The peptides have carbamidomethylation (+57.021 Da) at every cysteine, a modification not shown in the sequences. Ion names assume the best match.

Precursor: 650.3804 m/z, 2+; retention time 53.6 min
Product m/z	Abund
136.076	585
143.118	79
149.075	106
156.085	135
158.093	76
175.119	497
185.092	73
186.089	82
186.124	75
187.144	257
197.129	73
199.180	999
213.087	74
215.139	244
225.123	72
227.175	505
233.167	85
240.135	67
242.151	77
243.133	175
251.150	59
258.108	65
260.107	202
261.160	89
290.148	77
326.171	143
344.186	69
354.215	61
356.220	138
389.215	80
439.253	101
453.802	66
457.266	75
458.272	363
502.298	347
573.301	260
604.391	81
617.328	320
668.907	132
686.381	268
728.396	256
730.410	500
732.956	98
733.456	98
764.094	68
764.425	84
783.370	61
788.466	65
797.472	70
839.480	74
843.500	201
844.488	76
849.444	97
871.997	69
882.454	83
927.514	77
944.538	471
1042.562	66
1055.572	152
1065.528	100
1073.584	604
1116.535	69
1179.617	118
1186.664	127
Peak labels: 175.119 [y1]; 290.148 [y2]; 389.215 [y3]; 502.298 [y4]; 617.328 [y5]; 730.410 [y6]; 843.500 [y7]; 944.538 [y8]; 1073.584 [y9]; 1186.664 [y10]; 227.175 [b2]; 356.220 [b3]; 457.266 [b4]; 158.093 [y1-NH3]; 927.514 [y8-NH3]; 1055.572 [y9-H2O]; 439.253 [b4-H2O]; 199.180 [a2]; 187.144 [int TL-CO]; 197.129 [int TL-H2O]; 215.139 [int TL]; 225.123 [int LE-H2O]; 243.133 [int LE]
Potential peptides:
* LLETLLDLVDR	99%
Chemical formula: C58H102N14O19; Precursor error: +1.3 ppm; Bond coverage: 10 of 10; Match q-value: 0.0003; Protein's organism: Homo sapiens; Peptide ends: one end was not made by the enzyme

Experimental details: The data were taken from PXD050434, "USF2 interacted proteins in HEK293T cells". The sample was taken from Homo sapiens. Recorded for this sample: strain: HEK293T; material: cells; genotype: overexpression of GFP-USF2; treatment: GFP-Trap pull-down (bait GFP-USF2); extract: GFP-Trap eluate. The proteins underwent trypsin digestion. Recorded with HCD fragmentation (instrument: Orbitrap Exploris 240).